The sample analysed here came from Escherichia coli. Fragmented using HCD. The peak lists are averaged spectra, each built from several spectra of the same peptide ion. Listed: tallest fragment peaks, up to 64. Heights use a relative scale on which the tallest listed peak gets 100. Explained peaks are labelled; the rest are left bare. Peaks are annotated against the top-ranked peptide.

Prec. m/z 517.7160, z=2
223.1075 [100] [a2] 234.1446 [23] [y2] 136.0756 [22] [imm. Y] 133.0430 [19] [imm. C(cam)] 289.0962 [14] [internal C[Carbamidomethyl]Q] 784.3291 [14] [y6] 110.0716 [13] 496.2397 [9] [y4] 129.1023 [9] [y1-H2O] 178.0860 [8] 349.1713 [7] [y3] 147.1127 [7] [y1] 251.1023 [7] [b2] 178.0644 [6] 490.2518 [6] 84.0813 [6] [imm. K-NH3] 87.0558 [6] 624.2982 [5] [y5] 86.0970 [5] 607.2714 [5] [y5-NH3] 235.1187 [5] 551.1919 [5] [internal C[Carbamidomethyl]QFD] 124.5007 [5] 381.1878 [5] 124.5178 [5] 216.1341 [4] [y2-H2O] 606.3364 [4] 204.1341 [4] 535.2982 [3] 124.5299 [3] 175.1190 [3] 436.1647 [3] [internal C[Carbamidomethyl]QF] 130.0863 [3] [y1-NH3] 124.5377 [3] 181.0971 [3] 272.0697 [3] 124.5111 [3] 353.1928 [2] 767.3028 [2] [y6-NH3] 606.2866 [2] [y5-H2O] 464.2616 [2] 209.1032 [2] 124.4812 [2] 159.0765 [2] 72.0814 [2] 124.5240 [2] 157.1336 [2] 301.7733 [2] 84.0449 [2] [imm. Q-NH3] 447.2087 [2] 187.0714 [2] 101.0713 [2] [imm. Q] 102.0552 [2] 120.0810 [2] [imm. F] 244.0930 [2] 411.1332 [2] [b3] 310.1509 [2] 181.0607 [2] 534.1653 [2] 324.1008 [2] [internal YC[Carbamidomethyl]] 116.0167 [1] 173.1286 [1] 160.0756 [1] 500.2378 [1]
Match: SYC[Carbamidomethyl]QFDSK
Confidence: secure, 99%
Calculated monoisotopic mass: 1033.4175 Da | Matched intensity: 68% | Source protein: Mating pair stabilization protein TraN (traN, P24082) | Species: Escherichia coli | Residues the ladder does not order: S1-Y2